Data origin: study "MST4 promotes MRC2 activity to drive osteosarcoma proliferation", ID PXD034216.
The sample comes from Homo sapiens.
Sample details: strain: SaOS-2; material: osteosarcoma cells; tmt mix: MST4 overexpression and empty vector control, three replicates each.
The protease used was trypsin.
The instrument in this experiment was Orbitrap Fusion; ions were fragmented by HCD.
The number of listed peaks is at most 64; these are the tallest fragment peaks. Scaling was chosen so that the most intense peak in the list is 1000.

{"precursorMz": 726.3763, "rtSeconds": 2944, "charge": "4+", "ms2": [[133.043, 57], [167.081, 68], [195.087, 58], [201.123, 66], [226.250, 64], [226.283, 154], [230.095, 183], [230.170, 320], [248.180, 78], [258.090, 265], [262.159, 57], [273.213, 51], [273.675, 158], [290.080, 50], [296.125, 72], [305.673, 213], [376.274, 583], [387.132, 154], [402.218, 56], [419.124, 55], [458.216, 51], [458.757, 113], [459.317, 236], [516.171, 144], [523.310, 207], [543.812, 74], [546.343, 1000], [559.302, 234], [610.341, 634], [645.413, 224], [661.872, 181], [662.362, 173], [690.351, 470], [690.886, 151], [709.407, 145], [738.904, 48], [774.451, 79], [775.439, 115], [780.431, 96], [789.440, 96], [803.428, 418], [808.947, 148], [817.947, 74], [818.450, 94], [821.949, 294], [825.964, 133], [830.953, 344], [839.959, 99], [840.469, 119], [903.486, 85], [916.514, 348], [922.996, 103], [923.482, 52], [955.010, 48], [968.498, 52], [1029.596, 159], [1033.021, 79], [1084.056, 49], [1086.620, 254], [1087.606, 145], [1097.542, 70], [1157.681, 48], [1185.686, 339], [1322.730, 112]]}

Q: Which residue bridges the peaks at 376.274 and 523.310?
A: Measured gap 147.036 versus residue mass 147.035: a match to methionine (M) with oxidation.

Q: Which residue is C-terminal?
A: K, that is, lysine.

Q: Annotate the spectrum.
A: 376.274: y1, 523.310: y2, 262.159: y2++, 610.341: y3, 305.673: y3++, 709.407: y4, 559.302: b4, 690.351: b5, 803.428: b6, 916.514: b7, 1029.596: b8, 1086.620: b9, 1185.686: b10, 1322.730: b11, 661.872: b11++, 738.904: b13++, 789.440: b14++, 839.959: b15++, 968.498: b17++, 1033.021: b18++, 1097.542: b19++, 546.343: y3-CH4SO, 273.675: y3-CH4SO++, 645.413: y4-CH4SO, 774.451: y5-CH4SO, 780.431: b14-H2O++, 830.953: b15-H2O++, 273.213: a1, 1157.681: a10, 195.087: internal HG, 230.095: internal PC(+57.02)-CO, 258.090: internal PC(+57.02), 290.080: internal C(+57.02)E, 387.132: internal PC(+57.02)E, 419.124: internal C(+57.02)EE, 516.171: internal PC(+57.02)EE, 133.043: immonium C(cam), 230.170: cleaved tag, 840.469: b15++ 13C

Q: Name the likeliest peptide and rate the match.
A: (+229.16)-AGSNMLLIGVHGPTTPC(+57.02)EEVSM(+15.99)K(+229.16)
Probability correct: 99%
Alternatives: -

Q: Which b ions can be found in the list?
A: b4, b5, b6, b7, b8, b9, b10, b11, b13, b14, b15, b17, b18 and b19.

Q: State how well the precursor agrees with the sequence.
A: The calculated value is m/z 726.3774, and the resulting error is -1.5 ppm.